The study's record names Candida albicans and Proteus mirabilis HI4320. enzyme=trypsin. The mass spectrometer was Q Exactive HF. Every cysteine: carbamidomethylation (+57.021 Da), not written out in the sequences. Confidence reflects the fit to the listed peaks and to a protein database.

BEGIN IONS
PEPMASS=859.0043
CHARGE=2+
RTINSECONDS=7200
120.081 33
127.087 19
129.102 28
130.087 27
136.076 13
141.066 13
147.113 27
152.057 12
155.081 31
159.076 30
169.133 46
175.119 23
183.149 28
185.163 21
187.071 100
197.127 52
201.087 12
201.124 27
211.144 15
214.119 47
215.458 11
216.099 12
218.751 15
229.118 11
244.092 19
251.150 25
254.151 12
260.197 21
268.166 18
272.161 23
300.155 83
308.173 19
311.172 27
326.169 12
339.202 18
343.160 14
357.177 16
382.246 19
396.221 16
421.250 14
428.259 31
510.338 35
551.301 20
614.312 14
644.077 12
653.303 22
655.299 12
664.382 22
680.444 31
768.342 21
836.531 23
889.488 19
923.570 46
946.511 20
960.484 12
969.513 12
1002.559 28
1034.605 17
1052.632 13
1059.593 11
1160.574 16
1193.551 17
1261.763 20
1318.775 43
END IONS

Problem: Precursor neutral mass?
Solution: 1715.994 Da; that is (m/z − 1.00728) times 2.

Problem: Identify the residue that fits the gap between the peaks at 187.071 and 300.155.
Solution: They sit 113.084 apart, and that matches leucine or isoleucine (L/I) (residue mass 113.084).

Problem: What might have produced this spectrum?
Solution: GEIVGPLQSGVGLHIIK - 99%

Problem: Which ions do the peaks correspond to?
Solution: b2 = 187.071; b3 = 300.155; int(GVG) = 214.119; y9 = 923.570; y13 = 1318.775; y4 = 510.338; y6 = 680.444; a2 = 159.076; y1-H2O = 129.102; y1 = 147.113; y1-NH3 = 130.087; y8 = 836.531; a3 = 272.161; y2 = 260.197; y12 = 1261.763; int(GLH) = 308.173; int(PLQ) = 339.202; int(GPL) = 268.166; y10-NH3 = 1034.605; int(GPLQ) = 396.221; int(VGP) = 254.151